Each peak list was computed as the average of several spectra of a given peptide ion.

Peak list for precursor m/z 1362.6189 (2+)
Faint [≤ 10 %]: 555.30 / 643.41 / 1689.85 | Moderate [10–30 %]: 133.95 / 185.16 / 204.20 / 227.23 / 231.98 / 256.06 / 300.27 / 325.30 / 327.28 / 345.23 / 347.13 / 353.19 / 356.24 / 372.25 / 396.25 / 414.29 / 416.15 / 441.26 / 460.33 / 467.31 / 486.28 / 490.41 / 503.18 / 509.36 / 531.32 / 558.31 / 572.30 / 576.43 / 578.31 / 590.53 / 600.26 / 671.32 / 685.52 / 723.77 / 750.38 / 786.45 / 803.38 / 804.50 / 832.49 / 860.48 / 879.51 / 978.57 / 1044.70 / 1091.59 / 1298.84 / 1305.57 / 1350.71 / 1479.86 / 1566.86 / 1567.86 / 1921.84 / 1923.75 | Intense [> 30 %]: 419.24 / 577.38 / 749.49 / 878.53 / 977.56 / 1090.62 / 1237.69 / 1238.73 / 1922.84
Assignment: LADC[+57.0215]ASANPEESEIFIVEGDSAGGSAK 0.99
PTMs: carbamidomethylation on C4; Elemental formula: C113H178N30O46S; Explained intensity: 67%; Bonds covered: 16 of 26; Order not shown by the fragments: L1-A2, S6-N8, P9-E11, G19-D20, G23-K27
Peak annotations:
mz,ion
185.16,b2
300.27,b3
345.23,y4-NH3
419.24,y5
460.33,b4
490.41,y6
531.32,b5
577.38,y7
578.31,y7 isotope
600.26,b6-H2O
671.32,b7-H2O
749.49,y9
750.38,y9 isotope
786.45,b8-NH3
803.38,b8
860.48,y10-H2O
878.53,y10
879.51,y10 isotope
977.56,y11
978.57,y11 isotope
1090.62,y12
1091.59,y12 isotope
1237.69,y13
1238.73,y13 isotope
1350.71,y14
1479.86,y15
1566.86,y16
1567.86,y16 isotope
1921.84,y19
1922.84,y19 isotope

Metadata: The sample is from Zea mays. Fragmented using HCD. MS2 resolution: low (0.5 m/z tolerance).